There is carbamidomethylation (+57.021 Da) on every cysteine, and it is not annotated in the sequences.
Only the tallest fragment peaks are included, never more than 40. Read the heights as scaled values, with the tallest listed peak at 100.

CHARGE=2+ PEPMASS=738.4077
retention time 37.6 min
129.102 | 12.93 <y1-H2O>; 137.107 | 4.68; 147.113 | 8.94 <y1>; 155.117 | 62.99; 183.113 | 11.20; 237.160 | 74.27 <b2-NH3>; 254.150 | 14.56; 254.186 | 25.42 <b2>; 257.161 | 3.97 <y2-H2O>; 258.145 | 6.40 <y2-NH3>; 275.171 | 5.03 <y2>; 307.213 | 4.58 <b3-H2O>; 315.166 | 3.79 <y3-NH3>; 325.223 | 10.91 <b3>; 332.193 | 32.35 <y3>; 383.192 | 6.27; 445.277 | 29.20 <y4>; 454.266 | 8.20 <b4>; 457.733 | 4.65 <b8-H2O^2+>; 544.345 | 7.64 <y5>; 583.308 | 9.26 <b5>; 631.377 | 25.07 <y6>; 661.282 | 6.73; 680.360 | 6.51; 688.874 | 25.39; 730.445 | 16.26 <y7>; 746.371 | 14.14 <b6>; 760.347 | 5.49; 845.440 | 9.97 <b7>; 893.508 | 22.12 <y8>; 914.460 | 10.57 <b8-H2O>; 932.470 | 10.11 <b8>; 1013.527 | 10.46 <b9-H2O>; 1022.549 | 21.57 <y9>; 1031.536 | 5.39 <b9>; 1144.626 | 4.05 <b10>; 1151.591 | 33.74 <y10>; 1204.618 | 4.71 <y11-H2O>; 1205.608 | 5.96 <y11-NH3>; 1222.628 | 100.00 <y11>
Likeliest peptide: [Delta:H(2)C(2)]-VKAEEYVSVLGQK, probability 70%
Neutral mass: 1474.801 Da

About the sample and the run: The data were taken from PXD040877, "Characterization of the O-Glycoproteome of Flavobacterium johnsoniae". The origin of the sample is Flavobacterium johnsoniae UW101. The proteins were cleaved with trypsin. Instrument of acquisition: Orbitrap Fusion Lumos.